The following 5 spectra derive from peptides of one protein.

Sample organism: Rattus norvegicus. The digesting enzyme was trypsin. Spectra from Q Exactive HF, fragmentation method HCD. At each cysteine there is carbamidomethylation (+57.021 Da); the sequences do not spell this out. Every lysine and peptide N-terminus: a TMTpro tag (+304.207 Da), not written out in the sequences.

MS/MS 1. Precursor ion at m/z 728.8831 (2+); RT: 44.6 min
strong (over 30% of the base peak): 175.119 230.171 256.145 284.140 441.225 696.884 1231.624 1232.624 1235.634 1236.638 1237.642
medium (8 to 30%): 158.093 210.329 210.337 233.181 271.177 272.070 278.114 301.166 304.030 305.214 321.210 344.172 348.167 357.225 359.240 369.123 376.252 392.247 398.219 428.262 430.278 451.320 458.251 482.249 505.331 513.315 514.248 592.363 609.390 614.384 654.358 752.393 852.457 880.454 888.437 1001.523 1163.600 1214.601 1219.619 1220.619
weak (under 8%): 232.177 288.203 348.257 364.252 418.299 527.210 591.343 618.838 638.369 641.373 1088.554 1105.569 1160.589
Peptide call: SLSCQM[+15.9949]AALR
Confidence in the match: very high
Interpreted peaks: 158.093 [y1-NH3]; 175.119 [y1]; 271.177 [y2-NH3]; 288.203 [y2]; 305.214 [whole tag]; 359.240 [y3]; 364.252 [a1]; 392.247 [b1]; 430.278 [y4]; 505.331 [b2]; 513.315 [y5-CH4SO]; 592.363 [b3]; 641.373 [y6-CH4SO]; 696.884 [precursor-CH4SO^2]; 752.393 [b4]; 852.457 [a5]; 880.454 [b5]; 888.437 [y8-CH4SO]; 1001.523 [y9-CH4SO]; 1105.569 [b8-CH4SO]

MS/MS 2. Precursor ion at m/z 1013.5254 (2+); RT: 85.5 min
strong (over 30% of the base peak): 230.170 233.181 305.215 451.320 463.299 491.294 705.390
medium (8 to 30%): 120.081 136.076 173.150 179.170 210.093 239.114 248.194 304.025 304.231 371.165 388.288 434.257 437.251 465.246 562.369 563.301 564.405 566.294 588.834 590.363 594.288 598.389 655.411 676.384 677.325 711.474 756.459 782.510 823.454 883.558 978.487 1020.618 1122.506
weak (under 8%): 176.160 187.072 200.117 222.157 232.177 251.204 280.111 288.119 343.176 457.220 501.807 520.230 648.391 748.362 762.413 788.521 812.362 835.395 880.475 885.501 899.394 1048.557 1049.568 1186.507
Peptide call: WVDGTDYETGFK
Confidence in the match: very high
Interpreted peaks: 120.081 [immonium F]; 136.076 [immonium Y]; 288.119 [ETG internal]; 305.215 [whole tag]; 451.320 [y1]; 463.299 [a1]; 491.294 [b1]; 562.369 [a2]; 590.363 [b2]; 598.389 [y2]; 655.411 [y3]; 705.390 [b3]; 756.459 [y4]; 762.413 [b4]; 885.501 [y5]; 978.487 [b6]; 1048.557 [y6]; 1049.568 [y6 13C]

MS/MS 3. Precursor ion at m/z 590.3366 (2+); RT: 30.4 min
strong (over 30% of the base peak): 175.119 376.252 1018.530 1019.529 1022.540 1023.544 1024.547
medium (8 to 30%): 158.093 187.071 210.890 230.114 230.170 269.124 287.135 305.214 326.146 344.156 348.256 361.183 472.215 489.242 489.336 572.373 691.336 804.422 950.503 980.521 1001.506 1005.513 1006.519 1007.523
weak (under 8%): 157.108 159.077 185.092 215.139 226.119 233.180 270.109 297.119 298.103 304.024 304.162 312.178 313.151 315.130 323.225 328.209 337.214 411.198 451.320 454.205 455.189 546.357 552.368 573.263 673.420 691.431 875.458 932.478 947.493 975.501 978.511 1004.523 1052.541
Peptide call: ALTTQGER
Confidence in the match: very high
Interpreted peaks: 157.108 [y1-H2O]; 158.093 [y1-NH3]; 175.119 [y1]; 287.135 [y2-NH3]; 297.119 [QGE-H2O internal]; 304.162 [y2]; 305.214 [whole tag]; 315.130 [QGE internal]; 344.156 [y3-NH3]; 348.256 [a1]; 361.183 [y3]; 376.252 [b1]; 472.215 [y4-NH3]; 489.242 [y4]; 489.336 [b2]; 572.373 [b3-H2O]; 573.263 [y5-NH3]; 673.420 [b4-H2O]; 691.336 [y6]; 691.431 [b4]; 804.422 [y7]

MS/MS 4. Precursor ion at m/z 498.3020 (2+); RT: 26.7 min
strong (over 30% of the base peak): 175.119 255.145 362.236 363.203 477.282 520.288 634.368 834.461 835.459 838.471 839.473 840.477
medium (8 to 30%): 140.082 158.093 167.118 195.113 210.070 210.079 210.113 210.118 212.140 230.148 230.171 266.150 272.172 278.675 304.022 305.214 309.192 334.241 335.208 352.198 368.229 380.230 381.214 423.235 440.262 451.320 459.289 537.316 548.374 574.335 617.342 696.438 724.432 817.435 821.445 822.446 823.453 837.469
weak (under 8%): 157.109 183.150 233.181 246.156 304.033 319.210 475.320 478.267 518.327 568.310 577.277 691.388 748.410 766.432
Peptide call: GPPPAPR
Confidence in the match: high
Interpreted peaks: 157.109 [y1-H2O]; 158.093 [y1-NH3]; 175.119 [y1]; 255.145 [y2-NH3]; 266.150 [PPA internal]; 272.172 [y2]; 305.214 [whole tag]; 334.241 [a1]; 362.236 [b1]; 363.203 [PPPA internal]; 423.235 [y4-NH3]; 440.262 [y4]; 459.289 [b2]; 520.288 [y5-NH3]; 537.316 [y5]; 617.342 [y6-NH3]; 634.368 [y6]; 696.438 [a5]; 724.432 [b5]

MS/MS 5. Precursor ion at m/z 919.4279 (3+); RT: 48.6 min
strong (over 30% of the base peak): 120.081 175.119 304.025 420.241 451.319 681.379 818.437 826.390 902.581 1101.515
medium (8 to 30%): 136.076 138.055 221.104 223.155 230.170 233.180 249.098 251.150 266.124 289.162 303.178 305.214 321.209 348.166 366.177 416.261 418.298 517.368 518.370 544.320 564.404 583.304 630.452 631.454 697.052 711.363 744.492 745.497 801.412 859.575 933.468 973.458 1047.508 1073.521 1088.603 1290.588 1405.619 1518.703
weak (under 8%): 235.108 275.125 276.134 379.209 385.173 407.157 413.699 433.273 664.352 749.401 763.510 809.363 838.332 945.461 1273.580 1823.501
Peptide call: DYQDFQHLDNENDHHQLQR
Confidence in the match: very high
Interpreted peaks: 120.081 [immonium F]; 136.076 [immonium Y]; 175.119 [y1]; 223.155 [HL-CO internal]; 251.150 [HL internal]; 266.124 [QH internal]; 275.125 [HH internal]; 276.134 [FQ internal]; 303.178 [y2]; 305.214 [whole tag]; 366.177 [HLD internal]; 379.209 [QHL internal]; 407.157 [YQD internal]; 416.261 [y3]; 420.241 [b1]; 544.320 [y4]; 583.304 [b2]; 664.352 [y5-NH3]; 681.379 [y5]; 711.363 [b3]; 801.412 [y6-NH3]; 809.363 [b4-NH3]; 818.437 [y6]; 826.390 [b4]; 933.468 [y7]; 945.461 [a5]; 973.458 [b5]; 1047.508 [y8]; 1073.521 [a6]; 1101.515 [b6]; 1290.588 [y10]; 1405.619 [y11]; 1518.703 [y12]

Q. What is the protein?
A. Asialoglycoprotein receptor 1 (Asgr1, P02706).

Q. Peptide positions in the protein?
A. DYQDFQHLDNENDHHQLQR (4-22), GPPPAPR (23-29), ALTTQGER (89-96), SLSCQMAALR (135-144), WVDGTDYETGFK (222-233).

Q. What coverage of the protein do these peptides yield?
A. Covered: 56 of 284 residues = 20%.